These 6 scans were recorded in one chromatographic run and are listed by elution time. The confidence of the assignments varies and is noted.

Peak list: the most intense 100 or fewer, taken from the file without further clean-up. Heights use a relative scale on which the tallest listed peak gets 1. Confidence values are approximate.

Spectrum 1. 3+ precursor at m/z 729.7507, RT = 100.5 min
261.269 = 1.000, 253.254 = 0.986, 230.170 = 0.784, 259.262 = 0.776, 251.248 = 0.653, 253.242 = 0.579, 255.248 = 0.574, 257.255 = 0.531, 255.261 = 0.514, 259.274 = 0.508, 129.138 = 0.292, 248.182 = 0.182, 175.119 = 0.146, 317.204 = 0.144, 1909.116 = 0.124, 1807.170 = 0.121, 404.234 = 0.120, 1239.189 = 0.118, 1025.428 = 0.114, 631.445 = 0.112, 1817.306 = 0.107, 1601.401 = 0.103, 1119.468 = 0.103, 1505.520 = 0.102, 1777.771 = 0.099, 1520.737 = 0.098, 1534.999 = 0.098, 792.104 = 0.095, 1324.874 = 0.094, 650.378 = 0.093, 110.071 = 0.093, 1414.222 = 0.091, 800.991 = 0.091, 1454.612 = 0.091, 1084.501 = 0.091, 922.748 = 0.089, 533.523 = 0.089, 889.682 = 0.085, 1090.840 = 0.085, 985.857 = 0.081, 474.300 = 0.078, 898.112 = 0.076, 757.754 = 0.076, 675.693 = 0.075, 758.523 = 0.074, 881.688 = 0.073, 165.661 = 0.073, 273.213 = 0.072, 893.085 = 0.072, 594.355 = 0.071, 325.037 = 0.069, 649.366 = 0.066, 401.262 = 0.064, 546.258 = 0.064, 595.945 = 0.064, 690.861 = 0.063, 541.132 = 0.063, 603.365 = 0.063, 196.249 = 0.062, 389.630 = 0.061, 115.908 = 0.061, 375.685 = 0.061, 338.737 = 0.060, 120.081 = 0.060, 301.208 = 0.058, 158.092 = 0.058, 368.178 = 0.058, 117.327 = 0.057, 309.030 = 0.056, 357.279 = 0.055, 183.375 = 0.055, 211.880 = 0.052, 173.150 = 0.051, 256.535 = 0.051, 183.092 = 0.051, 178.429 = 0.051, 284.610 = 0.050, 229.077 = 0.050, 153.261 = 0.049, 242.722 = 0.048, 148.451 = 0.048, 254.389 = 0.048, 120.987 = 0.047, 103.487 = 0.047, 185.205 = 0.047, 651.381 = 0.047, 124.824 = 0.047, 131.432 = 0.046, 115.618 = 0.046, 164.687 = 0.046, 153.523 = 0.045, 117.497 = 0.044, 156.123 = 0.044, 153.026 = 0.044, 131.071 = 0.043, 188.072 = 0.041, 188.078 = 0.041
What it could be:
#1 (tmt)-SSVFGFDDK(tmt)DK(tmt)VR: 0.50
Observed mass: 2186.230 Da
Ions assigned: {"230.170": "tag ion", "129.138": "reporter", "175.119": "y1", "317.204": "b1", "404.234": "b2", "631.445": "y3", "650.378": "b4", "1084.501": "b8", "120.081": "F immonium", "158.092": "y1-NH3", "651.381": "b4+i"}

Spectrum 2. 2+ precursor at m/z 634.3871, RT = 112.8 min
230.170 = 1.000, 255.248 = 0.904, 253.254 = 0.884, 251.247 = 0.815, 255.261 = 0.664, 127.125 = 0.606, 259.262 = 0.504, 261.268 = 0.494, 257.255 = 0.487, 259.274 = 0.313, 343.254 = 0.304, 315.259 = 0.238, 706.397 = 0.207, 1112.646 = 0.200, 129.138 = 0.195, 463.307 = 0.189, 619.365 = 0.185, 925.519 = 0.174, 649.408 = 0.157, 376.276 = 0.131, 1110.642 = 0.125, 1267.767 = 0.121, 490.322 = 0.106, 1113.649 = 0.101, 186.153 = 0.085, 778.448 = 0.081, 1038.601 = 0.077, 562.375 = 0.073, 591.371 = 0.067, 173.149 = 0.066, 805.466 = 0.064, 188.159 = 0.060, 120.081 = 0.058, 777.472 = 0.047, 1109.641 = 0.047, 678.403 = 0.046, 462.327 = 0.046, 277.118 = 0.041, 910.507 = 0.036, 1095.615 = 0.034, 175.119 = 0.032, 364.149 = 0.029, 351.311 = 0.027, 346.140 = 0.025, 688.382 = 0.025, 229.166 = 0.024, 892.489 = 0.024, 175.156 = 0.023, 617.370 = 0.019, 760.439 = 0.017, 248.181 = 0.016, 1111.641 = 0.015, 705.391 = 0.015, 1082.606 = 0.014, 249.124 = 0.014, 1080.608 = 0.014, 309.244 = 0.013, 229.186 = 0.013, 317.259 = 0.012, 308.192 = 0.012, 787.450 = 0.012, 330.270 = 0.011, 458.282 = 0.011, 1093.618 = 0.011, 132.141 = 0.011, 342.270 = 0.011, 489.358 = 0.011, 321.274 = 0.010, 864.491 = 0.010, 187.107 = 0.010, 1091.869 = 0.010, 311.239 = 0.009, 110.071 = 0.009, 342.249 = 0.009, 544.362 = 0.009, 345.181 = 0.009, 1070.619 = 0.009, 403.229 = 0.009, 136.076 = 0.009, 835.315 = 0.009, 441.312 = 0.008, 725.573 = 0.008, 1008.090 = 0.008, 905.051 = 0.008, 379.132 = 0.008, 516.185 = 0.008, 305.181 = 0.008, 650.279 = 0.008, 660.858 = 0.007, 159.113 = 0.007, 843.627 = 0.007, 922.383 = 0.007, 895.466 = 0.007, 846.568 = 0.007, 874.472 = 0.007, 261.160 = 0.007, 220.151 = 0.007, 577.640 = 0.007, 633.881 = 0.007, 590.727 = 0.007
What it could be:
#1 (tmt)-LFESVSK(tmt): 0.95
Modified residues: a TMT 6/10/11-plex tag on the N-terminus and a TMT 6/10/11-plex tag on K7
Formula: C53[13C]8H100N10[15N]2O16
Theoretical neutral mass: 1266.7589 Da
Observed mass: 1266.760 Da
Ions assigned: {"230.170": "tag ion", "127.125": "reporter", "343.254": "b1", "315.259": "a1", "706.397": "b4", "129.138": "reporter", "463.307": "y2", "619.365": "b3", "925.519": "y6", "649.408": "y4", "376.276": "y1", "1267.767": "parent", "490.322": "b2", "778.448": "y5", "562.375": "y3", "591.371": "a3", "805.466": "b5", "120.081": "F immonium", "777.472": "a5", "678.403": "a4", "462.327": "a2", "364.149": "int FES", "346.140": "int FES-H2O", "688.382": "b4-H2O", "892.489": "b6", "760.439": "y5-H2O", "787.450": "b5-H2O", "544.362": "y3-H2O"}

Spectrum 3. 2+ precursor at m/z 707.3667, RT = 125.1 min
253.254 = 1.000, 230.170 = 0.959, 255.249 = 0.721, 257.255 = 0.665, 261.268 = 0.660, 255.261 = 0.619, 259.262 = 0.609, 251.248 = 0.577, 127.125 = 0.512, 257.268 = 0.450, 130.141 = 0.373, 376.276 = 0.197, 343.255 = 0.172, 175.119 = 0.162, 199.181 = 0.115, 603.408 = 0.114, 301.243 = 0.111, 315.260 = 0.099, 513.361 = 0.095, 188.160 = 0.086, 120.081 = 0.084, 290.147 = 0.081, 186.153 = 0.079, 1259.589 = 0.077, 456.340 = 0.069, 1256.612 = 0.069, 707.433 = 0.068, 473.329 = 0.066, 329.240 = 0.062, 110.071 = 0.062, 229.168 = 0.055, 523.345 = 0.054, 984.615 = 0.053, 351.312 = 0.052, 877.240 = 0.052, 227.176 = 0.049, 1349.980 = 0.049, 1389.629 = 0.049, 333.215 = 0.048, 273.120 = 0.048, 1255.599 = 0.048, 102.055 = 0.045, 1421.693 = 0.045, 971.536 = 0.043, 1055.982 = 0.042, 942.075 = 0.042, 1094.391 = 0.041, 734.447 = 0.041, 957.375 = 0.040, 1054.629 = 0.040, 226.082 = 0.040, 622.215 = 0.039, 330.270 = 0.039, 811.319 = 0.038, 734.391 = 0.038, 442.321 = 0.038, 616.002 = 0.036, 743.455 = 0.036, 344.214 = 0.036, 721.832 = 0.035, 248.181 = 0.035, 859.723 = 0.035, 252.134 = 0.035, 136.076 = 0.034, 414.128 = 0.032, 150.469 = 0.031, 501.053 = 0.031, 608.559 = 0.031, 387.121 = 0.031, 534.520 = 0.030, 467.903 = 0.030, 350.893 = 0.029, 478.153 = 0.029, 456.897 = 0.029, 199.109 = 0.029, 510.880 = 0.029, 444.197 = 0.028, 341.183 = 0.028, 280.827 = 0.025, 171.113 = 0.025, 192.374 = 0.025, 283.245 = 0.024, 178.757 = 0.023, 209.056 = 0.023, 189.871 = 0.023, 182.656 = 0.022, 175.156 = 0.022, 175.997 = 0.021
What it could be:
#1 (tmt)-LIFMSSSEDR: 0.65
Observed mass: 1412.719 Da
Ions assigned: {"230.170": "tag ion", "127.125": "reporter", "130.141": "reporter", "343.255": "b1", "175.119": "y1", "603.408": "b3", "315.260": "a1", "120.081": "F immonium", "290.147": "y2", "456.340": "b2", "273.120": "y2-NH3", "102.055": "E immonium", "734.447": "b4", "811.319": "y7"}

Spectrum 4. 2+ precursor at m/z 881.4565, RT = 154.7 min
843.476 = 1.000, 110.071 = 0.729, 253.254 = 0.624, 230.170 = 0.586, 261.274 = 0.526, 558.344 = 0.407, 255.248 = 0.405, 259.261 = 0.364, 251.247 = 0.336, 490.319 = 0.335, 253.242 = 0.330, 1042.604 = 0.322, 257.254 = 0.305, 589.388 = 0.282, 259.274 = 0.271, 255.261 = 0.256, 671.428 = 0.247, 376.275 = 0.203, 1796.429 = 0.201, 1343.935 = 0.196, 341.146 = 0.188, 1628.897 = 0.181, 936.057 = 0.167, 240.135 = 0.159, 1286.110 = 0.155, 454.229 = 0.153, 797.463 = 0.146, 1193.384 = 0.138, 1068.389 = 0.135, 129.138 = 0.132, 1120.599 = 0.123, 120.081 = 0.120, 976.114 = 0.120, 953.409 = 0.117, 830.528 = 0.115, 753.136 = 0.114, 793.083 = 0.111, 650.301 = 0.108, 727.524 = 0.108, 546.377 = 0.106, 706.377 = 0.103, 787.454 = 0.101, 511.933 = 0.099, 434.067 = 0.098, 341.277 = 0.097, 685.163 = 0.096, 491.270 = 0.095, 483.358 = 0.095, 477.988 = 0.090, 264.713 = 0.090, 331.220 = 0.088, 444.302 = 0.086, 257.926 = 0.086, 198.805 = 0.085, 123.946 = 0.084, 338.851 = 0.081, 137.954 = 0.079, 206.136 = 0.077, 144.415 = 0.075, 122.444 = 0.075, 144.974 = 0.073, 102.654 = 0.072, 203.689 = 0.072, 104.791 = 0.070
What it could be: unassigned
Observed mass: 1760.898 Da

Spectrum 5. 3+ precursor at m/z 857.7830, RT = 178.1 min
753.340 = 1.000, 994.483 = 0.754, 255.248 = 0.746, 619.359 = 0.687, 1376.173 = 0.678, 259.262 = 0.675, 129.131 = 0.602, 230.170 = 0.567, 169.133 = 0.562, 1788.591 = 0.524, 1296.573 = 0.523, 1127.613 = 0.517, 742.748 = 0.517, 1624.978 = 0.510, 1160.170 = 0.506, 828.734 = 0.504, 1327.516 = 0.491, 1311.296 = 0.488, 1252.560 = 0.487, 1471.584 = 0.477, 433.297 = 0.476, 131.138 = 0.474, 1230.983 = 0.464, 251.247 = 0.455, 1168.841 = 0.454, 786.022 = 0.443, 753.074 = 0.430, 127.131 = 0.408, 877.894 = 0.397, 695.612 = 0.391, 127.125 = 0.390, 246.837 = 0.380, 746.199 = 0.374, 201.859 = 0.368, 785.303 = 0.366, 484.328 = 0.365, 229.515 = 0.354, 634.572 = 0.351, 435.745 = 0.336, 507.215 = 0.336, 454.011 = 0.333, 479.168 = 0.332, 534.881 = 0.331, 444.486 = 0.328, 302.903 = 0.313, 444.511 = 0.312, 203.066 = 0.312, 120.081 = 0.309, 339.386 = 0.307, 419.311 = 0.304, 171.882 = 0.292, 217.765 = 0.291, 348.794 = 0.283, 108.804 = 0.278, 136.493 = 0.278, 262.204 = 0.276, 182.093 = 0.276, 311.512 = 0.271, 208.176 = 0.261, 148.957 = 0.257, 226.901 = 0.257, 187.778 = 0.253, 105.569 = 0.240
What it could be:
#1 (tmt)-YAEC(cam)LQLLPVFASC(cam)AADGK(tmt): 0.45
Observed mass: 2570.327 Da
Ions assigned: {"753.340": "b4", "994.483": "b6", "619.359": "y4", "129.131": "reporter", "230.170": "tag ion", "433.297": "y2", "131.138": "reporter", "127.131": "reporter", "127.125": "reporter", "120.081": "F immonium"}

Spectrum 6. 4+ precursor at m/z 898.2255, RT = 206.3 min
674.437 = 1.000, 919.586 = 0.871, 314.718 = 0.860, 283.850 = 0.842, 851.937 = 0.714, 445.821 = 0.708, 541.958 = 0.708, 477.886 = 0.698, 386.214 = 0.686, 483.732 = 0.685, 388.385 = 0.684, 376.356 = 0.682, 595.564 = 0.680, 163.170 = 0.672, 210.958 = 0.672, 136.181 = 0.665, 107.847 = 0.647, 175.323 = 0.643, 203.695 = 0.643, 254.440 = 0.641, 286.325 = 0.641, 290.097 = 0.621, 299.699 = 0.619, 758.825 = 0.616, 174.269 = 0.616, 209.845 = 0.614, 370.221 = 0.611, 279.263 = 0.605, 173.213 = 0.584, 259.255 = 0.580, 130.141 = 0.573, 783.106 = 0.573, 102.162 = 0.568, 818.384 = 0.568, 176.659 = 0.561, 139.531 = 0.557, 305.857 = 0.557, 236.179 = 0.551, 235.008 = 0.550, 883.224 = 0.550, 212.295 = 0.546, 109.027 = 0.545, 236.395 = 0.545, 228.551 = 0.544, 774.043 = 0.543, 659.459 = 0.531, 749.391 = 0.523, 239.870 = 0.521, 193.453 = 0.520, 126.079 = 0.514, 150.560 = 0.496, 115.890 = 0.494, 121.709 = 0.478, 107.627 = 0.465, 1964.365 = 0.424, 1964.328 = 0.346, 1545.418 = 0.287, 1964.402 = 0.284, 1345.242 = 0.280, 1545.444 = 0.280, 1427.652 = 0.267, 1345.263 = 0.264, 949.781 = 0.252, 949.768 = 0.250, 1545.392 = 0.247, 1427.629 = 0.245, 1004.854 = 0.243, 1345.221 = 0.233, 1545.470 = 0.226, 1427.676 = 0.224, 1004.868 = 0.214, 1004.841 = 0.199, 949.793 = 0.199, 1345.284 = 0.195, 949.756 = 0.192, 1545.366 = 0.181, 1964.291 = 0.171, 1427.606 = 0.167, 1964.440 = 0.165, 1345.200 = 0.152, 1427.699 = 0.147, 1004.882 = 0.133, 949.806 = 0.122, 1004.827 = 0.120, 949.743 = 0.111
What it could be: unknown
Observed mass: 3588.873 Da

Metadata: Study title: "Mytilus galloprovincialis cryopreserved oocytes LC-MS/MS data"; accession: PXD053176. Sample source (organism): Mytilus galloprovincialis. Experimental condition: material: oocytes; multiplexed conditions: seawater control, DMSO 1.5 M, ethylene glycol 1.5 M, each cryoprotectant with flash freezing or monitored slow freezing; fraction: 6. The peptides come from proteins digested with trypsin. Which instrument? LTQ Orbitrap Elite.